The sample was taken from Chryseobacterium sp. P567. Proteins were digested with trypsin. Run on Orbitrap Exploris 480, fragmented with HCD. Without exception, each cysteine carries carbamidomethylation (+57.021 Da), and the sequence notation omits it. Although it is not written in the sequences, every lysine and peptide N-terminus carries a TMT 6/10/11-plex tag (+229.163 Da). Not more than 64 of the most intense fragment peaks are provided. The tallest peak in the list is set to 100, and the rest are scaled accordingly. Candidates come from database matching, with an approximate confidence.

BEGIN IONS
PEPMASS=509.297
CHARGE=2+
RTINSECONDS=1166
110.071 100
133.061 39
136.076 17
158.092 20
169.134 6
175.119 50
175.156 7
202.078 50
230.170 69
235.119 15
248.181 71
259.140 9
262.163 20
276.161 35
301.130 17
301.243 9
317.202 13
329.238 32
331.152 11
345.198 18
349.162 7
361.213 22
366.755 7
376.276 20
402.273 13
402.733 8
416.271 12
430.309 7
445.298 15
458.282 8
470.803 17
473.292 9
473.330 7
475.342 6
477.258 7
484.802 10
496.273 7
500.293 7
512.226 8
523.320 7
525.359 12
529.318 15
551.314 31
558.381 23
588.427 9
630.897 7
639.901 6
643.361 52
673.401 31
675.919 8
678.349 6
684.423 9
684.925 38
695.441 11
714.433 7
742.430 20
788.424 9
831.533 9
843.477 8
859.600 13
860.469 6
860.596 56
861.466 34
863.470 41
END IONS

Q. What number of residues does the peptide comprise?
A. It contains 7 residues.

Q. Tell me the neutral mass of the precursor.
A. 1016.579 Da [(m/z − 1.00728) × 2].

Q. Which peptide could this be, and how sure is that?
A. DLANVTR
Match probability: 98%

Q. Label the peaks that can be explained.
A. y1-17 at 158.092; y1 at 175.119; intact tag at 230.170; y2-17 at 259.140; a1 at 317.202; b1 at 345.198; b2 at 458.282; precursor-18(2+) at 500.293; b3 at 529.318; b4 at 643.361; y6 at 673.401; a5 at 714.433; b5 at 742.430; b6 at 843.477

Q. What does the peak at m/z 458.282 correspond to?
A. The peak at m/z 458.282 is b2: the first 2 residues (DL), charge 1+.